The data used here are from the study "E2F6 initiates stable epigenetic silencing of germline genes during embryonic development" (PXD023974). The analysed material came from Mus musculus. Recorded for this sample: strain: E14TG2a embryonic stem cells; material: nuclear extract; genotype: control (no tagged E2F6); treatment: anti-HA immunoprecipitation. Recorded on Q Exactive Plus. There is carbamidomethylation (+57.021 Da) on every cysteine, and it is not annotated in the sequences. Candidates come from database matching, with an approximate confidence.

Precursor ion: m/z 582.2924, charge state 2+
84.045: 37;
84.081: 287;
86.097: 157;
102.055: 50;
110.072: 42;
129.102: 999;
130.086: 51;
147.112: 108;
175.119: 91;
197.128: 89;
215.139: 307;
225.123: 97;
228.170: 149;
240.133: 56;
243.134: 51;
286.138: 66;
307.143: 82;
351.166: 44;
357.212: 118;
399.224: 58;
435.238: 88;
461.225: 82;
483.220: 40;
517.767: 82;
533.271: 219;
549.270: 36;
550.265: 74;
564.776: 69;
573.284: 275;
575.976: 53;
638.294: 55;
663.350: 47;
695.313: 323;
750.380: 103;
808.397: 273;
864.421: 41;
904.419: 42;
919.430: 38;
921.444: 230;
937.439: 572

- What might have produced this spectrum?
  ELGNSLDKCK
Match probability: 99%
Other candidates: none found

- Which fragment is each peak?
  84.045 is E-H2O immonium | 84.081 is K-NH3 immonium | 86.097 is L/I immonium | 102.055 is a1 | 129.102 is y1-H2O | 130.086 is y1-NH3 | 147.112 is y1 | 215.139 is a2 | 225.123 is b2-H2O | 243.134 is b2 | 307.143 is y2 | 357.212 is internal LDK | 435.238 is y3 | 461.225 is y8++ | 483.220 is b5-H2O | 517.767 is y9++ | 550.265 is y4 | 573.284 is precursor-H2O++ | 663.350 is y5 | 750.380 is y6 | 864.421 is y7 | 904.419 is y8-NH3 | 921.444 is y8

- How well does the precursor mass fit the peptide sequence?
  Compared with the calculated m/z (582.2899), the error amounts to +4.3 ppm.

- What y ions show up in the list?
  y1, y2, y3, y4, y5, y6, y7, y8 and y9.

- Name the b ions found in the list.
  b2.